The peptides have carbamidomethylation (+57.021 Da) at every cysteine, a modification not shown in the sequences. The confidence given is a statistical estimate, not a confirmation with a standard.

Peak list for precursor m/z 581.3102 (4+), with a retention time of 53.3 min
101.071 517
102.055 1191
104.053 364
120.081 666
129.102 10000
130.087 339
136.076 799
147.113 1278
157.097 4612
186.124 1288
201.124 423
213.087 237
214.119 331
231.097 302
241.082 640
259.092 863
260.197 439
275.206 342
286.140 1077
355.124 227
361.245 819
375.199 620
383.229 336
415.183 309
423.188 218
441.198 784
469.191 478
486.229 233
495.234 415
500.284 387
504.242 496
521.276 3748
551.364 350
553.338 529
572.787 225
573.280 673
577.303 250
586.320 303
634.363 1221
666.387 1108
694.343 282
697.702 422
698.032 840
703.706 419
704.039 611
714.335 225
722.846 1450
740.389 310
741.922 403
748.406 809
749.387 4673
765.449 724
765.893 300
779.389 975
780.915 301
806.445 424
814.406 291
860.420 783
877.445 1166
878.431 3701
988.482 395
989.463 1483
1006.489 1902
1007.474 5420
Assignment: NVQEYKGPREADGIVDYLKK
Estimated confidence: 90%
Modifications: none; Molecular formula: C103H164N28O33; Theoretical neutral mass: 2321.2016 Da; Precursor mass error: +4.4 ppm; Backbone bonds with an ion: 9 of 19; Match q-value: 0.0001; Observed mass: 2321.212 Da; Residues whose order the peaks leave open: N1-V2, Q3-K6, G7-D12, Y17-L18
Interpreted peaks: y1 (147.113), y2 (275.206), y4 (551.364), y5 (666.387), y6 (765.449), y6^2 (383.229), y14^2 (780.915), y18^3 (703.706), b2 (214.119), b12^2 (694.343), b13^2 (722.846), b14^2 (779.389), y1-H2O (129.102), y1-NH3 (130.087), b13-NH3^2 (714.335), b16-H2O^2 (877.445), a2 (186.124), imm Q (101.071), imm E (102.055), imm Y (136.076), y18^3 isotope (704.039)

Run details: Experimental condition: material: tempeh; extract: SDS lysate, S-Trap tryptic peptides. The peptides come from proteins digested with trypsin. Spectra were acquired by HCD fragmentation; the instrument was Orbitrap Exploris 480.